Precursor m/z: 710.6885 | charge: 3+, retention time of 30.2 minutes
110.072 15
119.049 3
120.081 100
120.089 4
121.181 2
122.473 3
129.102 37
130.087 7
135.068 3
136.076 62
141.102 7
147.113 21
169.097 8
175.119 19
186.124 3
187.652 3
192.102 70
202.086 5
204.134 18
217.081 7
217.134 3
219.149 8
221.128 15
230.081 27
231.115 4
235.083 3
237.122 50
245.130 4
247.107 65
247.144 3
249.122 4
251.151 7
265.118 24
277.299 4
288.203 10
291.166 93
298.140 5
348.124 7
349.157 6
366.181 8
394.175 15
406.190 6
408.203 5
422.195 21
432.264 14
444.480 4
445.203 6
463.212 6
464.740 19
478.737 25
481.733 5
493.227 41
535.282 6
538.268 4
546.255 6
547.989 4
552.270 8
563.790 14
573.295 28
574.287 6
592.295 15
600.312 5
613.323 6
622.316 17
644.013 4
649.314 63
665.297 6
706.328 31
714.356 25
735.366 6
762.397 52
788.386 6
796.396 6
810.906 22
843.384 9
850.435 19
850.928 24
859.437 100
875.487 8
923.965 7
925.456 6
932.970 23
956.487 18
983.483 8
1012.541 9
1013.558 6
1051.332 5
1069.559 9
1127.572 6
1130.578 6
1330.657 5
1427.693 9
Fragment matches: 147.113 is y1 | 204.134 is y2 | 291.166 is y3 | 406.190 is y4 | 493.227 is y5 | 592.295 is y6 | 649.314 is y7 | 762.397 is y8 | 875.487 is y9 | 1012.541 is y10 | 1127.572 is y11 | 129.102 is y1-H2O | 130.087 is y1-NH3 | 186.124 is y2-H2O | 574.287 is y6-H2O | 810.906 is b14-NH3++ | 110.072 is immonium H
Leading candidate: TC(+57.02)PM(+15.99)EVLRDHLLGVSDSGK
P(correct): 0.90
Modifications: carbamidomethylation on C2 and oxidation on M4
Theoretical neutral mass: 2129.0245 Da
Error: +9.0 ppm
Share of listed intensity explained: 28%
Neutral mass: 2129.044 Da
Stretches of unproven order: T1-R8

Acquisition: Material from Homo sapiens was analysed. For these spectra the fragmentation method was HCD.